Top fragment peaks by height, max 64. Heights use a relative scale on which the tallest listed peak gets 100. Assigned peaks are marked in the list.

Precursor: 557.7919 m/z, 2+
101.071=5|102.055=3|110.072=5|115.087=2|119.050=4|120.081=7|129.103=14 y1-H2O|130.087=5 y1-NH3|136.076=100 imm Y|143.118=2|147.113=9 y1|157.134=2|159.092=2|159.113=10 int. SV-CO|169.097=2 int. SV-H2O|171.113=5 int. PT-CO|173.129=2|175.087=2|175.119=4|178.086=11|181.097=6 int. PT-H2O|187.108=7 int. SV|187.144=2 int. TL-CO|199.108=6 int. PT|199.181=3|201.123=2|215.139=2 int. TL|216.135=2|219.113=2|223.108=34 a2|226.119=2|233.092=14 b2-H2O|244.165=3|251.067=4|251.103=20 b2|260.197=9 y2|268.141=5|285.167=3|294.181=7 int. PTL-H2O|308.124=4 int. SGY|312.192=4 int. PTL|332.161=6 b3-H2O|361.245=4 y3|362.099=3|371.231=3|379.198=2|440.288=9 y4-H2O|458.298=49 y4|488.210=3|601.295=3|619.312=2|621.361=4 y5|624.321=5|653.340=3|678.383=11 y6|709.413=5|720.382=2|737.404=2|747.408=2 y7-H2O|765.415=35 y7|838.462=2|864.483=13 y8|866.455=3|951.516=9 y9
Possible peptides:
1. YSVSGYPTLK (confidence 99%)
Mods: none | Chemical formula: C52H79N11O16 | Matched intensity: 77% | Cleavages seen: 9 of 9 | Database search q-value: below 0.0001

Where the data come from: Organism of origin: Drosophila melanogaster. Proteins were cut into peptides with trypsin. The instrument in this experiment was Q Exactive; ions were fragmented by HCD.